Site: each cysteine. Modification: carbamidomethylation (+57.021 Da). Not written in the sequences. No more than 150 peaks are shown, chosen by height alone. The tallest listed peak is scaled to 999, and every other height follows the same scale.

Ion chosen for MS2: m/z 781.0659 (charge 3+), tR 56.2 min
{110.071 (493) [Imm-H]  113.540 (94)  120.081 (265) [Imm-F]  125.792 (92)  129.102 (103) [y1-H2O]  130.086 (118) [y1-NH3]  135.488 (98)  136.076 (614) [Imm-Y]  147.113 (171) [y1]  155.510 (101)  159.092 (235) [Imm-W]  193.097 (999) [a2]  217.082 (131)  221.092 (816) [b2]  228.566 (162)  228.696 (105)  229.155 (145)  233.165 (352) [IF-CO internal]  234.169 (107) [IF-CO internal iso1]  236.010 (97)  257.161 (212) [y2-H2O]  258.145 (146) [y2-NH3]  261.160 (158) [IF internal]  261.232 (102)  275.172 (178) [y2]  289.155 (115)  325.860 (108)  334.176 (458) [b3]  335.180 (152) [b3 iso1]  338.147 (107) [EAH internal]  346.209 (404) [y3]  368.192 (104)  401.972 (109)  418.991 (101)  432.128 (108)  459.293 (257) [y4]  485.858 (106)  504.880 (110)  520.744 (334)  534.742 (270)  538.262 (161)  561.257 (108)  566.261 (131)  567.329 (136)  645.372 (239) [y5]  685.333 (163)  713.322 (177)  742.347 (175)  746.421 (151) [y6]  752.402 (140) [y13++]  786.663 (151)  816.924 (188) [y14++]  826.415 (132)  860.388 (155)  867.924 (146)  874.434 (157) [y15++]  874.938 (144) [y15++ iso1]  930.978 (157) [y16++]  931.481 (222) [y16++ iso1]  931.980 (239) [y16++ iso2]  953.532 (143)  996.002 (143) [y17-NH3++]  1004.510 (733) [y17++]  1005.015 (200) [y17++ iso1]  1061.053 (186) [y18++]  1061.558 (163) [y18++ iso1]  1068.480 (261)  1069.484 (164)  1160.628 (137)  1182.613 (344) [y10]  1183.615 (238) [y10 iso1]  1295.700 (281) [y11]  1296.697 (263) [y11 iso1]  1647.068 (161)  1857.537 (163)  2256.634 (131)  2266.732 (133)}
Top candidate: GYIFIDEAHITEALTWLAQK, carrying a sodium ion in place of a proton (+21.982 Da) at an undetermined site [0.90]
Protein match: Alpha-2-macroglobulin (A2M, Q7SIH1); Measured neutral mass: 2340.176 Da

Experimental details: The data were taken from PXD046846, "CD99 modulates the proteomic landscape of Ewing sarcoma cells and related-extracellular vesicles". Species sampled: Homo sapiens. Recorded for this sample: strain: TC-71; material: extracellular vesicles from cell culture medium; health: Ewing sarcoma; medium: IMDM with 10% vesicle-depleted fetal bovine serum; time: 24 h conditioning; extract: RIPA lysate, tryptic digest. Digestion enzyme: trypsin. For these measurements the instrument was Q Exactive.